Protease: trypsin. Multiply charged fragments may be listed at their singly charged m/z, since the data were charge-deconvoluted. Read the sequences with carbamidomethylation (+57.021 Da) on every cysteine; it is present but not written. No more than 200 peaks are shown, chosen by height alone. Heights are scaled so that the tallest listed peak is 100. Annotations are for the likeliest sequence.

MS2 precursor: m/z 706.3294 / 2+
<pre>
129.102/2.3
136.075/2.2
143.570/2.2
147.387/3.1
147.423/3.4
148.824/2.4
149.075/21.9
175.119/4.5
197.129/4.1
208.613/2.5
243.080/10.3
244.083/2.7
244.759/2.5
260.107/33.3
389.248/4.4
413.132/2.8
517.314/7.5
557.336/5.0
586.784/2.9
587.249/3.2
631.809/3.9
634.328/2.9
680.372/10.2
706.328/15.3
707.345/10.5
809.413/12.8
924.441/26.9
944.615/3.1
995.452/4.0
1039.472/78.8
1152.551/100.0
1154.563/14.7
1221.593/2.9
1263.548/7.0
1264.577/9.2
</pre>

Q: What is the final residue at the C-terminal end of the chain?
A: R, that is, arginine.

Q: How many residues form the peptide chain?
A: 11 residues.

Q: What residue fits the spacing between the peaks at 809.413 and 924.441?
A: gap=115.028; residue=aspartate (D); residue mass=115.027

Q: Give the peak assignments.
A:
175.119 → y1+
389.248 → y3+
517.314 → y4+
680.372 → y5+
809.413 → y6+
924.441 → y7+
1039.472 → y8+
1152.551 → y9+
260.107 → b2+
631.809 → y10-H2O++
243.080 → b2-NH3+
706.328 → p++
136.075 → immonium Y
244.083 → b2-NH3+ iso1

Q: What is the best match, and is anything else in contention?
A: MQIDDEYQTLR, firm

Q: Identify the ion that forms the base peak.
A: The peak at m/z 1152.551 comes from y9+, that is, the last 9 residues (IDDEYQTLR), charge 1+.

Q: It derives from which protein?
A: Ecto-NOX disulfide-thiol exchanger 2-like (LOC113500355, A0A7E5W8F7, Trichoplusia ni), residues 414 to 424.

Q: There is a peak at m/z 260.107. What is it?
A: mz=260.107; ion=b2+; description=the first 2 residues (MQ), charge 1+

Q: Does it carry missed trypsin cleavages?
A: Zero.